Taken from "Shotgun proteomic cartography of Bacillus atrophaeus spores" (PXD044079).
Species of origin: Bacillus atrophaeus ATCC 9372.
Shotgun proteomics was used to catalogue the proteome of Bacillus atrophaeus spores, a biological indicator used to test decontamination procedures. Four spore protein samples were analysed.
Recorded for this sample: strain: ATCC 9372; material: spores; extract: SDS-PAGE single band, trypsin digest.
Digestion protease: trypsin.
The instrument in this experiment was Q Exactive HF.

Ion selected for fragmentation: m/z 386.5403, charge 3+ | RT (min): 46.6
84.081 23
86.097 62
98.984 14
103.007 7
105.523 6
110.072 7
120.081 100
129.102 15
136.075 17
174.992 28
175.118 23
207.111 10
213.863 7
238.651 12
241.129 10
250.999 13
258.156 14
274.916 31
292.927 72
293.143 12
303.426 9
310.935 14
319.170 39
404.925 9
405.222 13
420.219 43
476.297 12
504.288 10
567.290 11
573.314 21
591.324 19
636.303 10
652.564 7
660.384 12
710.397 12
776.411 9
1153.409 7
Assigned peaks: 120.081 -> imm F; 175.118 -> y1; 241.129 -> b2-NH3; 258.156 -> b2; 319.170 -> y3; 405.222 -> b3; 420.219 -> y4; 476.297 -> a4; 504.288 -> b4; 567.290 -> y5; 573.314 -> b5-H2O; 591.324 -> b5; 636.303 -> y6-H2O
Suggested sequence: TRFVSFTGSR
Assignment confidence: 0.99
Precursor mass error: +0.1 ppm; Explained intensity: 44%; Cleavages seen: 7 of 9; Protein: 1-pyrroline-5-carboxylate dehydrogenase (rocA, A0ABM5LUC8); Species: Bacillus atrophaeus; Neutral mass: 1156.599 Da; Residues the ladder does not order: T1-R2, G8-S9